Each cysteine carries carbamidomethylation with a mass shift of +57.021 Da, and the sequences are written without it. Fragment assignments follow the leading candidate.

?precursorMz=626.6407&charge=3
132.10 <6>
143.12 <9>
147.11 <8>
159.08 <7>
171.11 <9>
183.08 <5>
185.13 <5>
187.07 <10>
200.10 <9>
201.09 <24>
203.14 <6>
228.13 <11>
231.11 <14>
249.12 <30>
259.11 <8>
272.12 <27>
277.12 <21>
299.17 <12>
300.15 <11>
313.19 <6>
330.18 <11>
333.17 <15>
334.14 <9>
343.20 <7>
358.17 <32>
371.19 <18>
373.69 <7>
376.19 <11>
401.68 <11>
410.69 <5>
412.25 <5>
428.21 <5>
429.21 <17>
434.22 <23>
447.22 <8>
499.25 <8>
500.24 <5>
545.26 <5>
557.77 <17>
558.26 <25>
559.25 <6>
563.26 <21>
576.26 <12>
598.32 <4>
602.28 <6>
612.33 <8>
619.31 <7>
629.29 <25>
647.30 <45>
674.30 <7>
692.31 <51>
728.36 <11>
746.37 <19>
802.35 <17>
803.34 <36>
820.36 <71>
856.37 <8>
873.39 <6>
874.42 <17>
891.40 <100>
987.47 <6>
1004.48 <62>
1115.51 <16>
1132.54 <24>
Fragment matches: 147.11 = y1, 333.17 = y3, 434.22 = y4, 563.26 = y5, 692.31 = y6, 820.36 = y7, 410.69 = y7++, 891.40 = y8, 1004.48 = y9, 1132.54 = y10, 277.12 = b2, 376.19 = b3, 447.22 = b4, 576.26 = b5, 647.30 = b6, 746.37 = b7, 874.42 = b8, 545.26 = y5-H2O, 674.30 = y6-H2O, 802.35 = y7-H2O, 803.34 = y7-NH3, 401.68 = y7-H2O++, 873.39 = y8-H2O, 1115.51 = y10-NH3, 557.77 = y10-H2O++, 259.11 = b2-H2O, 358.17 = b3-H2O, 429.21 = b4-H2O, 558.26 = b5-H2O, 629.29 = b6-H2O, 728.36 = b7-H2O, 249.12 = a2, 619.31 = a6, 143.12 = int. VA-CO, 159.08 = int. TG, 171.11 = int. VA, 183.08 = int. AE-H2O, 185.13 = int. LA, 187.07 = int. GE, 200.10 = int. AQ, 201.09 = int. AE, 228.13 = int. VQ, 272.12 = int. AEA, 299.17 = int. AVQ, 300.15 = int. VAE, 313.19 = int. QLA, 371.19 = int. VAEA, 412.25 = int. AVQL, 428.21 = int. EAVQ
Suggested sequence: EFVAEAVQLAQEETGEK - 99%
Formula: C81H128N20O31; Precursor mass error: -2.7 ppm; Matched intensity: 90%; Bond coverage: 14 of 16; Observed mass: 1876.900 Da; Peptide ends: one end was not made by the enzyme

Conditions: The protein sample was treated with trypsin for digestion. Tandem mass spectra were obtained on Q Exactive by means of HCD fragmentation.